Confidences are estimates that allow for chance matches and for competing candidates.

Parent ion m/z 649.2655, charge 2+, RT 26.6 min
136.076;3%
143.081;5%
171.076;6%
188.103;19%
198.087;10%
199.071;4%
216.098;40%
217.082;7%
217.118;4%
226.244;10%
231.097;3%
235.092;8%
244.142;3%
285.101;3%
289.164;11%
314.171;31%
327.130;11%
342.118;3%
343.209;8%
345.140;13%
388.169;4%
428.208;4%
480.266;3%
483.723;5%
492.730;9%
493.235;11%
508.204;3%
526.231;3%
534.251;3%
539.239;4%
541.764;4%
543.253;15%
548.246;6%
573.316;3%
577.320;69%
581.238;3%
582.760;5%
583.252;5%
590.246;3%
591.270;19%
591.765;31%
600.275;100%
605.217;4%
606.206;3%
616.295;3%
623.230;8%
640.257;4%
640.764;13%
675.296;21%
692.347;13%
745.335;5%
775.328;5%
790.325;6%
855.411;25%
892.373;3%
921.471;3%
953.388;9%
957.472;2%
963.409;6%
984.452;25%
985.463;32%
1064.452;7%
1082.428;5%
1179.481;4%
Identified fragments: 342.118 -> y2 +S[Phospho]R, 675.296 -> y5 +PHV, 790.325 -> y6 +D, 953.388 -> y7 +Y, 1082.428 -> y8 +E, 216.098 -> b2 +NT, 345.140 -> b3 +E, 508.204 -> b4 +Y, 623.230 -> b5 +D, 244.142 -> y2-H3PO4, 343.209 -> y3-H3PO4, 480.266 -> y4-H3PO4, 577.320 -> y5-H3PO4, 289.164 -> y5-H3PO4++, 692.347 -> y6-H3PO4, 855.411 -> y7-H3PO4, 428.208 -> y7-H3PO4++, 984.452 -> y8-H3PO4, 492.730 -> y8-H3PO4++, 543.253 -> y9-H3PO4++, 198.087 -> b2-H2O, 199.071 -> b2-NH3, 327.130 -> b3-H2O, 605.217 -> b5-H2O, 606.206 -> b5-NH3, 188.103 -> a2, 600.275 -> precursor-H3PO4++, 640.257 -> precursor-H2O++, 231.097 -> TE internal, 136.076 -> immonium Y
Candidates, best first:
1) NTEYDPHVS[Phospho]R: high
Modified residues: phosphorylation on S9 | Molecular formula: C51H77N16O22P | Calculated mass: 1296.5136 Da | Precursor error: +2.2 ppm | Backbone bonds with an ion: 5 of 9 | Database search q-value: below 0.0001 | Residues whose order the peaks leave open: N1-T2, P6-V8, S9-R10

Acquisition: Taxonomy: Arabidopsis thaliana. Recorded for this sample: strain: Col-0; genotype: wild type; material: root; treatment: abscisic acid (ABA); dose: 50 µM; time: 0 min; extract: phosphopeptide enrichment (HAMMOC). The protease here was trypsin. Instrument: Q Exactive, HCD.